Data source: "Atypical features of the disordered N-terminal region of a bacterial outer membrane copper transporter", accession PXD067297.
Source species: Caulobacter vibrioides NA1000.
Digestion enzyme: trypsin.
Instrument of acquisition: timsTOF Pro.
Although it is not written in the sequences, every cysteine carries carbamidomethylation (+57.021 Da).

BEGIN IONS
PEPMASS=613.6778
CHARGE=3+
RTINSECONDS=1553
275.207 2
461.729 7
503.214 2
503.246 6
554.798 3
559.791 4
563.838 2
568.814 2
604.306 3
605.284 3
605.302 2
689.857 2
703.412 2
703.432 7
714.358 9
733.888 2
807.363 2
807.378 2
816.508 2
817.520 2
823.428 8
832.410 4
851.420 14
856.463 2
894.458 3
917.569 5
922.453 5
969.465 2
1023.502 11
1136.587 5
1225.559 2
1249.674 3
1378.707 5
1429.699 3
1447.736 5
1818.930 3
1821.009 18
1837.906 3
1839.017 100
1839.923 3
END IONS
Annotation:
275.207,y2
703.432,y6
816.508,y7
917.569,y8
714.358,b6
851.420,b7
922.453,b8
461.729,b8(2+)
1023.502,b9
1136.587,b10
1249.674,b11
1378.707,b12
689.857,b12(2+)
503.246,b9-H2O(2+)
559.791,b10-H2O(2+)
1447.736,b13-H2O
894.458,a8
1839.017,parent
Peptide call: TIRPMDHATILESVKK (prob. 0.99)
Modified residues: none
Matched intensity: 72%
From protein: Pyruvate dehydrogenase E1 component subunit beta (CCNA_01800, A0A0H3C950)
Species: Caulobacter vibrioides
Neutral mass: 1838.012 Da